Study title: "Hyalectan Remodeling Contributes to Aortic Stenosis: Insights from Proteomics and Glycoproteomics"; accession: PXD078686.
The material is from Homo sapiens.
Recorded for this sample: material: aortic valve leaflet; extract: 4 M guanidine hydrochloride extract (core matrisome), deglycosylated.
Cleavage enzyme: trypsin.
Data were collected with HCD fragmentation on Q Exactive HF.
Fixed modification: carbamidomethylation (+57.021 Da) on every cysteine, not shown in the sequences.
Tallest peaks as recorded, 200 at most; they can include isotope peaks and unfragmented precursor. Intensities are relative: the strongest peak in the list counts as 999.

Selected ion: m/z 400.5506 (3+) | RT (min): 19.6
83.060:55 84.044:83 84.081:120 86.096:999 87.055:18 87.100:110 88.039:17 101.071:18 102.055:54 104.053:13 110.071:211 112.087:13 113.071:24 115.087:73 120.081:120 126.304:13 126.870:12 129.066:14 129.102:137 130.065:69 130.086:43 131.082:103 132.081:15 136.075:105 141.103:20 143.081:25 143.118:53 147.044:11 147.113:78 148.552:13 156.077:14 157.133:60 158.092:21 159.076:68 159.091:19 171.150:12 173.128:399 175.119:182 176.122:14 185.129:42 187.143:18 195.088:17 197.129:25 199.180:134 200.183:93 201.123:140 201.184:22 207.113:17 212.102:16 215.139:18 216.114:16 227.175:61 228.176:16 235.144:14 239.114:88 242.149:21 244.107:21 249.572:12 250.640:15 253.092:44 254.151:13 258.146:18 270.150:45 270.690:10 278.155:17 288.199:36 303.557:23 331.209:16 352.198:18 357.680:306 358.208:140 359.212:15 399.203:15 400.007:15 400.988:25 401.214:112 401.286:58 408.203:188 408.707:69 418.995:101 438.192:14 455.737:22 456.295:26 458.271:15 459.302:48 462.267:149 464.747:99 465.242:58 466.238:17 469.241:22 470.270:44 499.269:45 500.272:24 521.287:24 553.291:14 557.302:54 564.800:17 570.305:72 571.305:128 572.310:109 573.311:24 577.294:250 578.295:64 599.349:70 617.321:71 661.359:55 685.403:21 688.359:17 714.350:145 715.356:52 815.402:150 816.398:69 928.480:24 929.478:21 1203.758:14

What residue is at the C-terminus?
R = arginine.

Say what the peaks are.
y1+ at 175.119, b2+ at 201.123, b3+ at 258.146, b9+ at 714.350, b10+ at 815.402, b11+ at 928.480, y1-NH3+ at 158.092, y4-NH3++ at 235.144, a2+ at 173.128, immonium L/I at 86.096, immonium R-NH3 at 112.087, immonium L/I iso1 at 87.100, y1+ iso1 at 176.122, b9+ iso1 at 715.356, b10+ iso1 at 816.398, b11+ iso1 at 929.478

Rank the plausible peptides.
SLGSAGPSGTLPR
ID confidence: fairly confident, 85%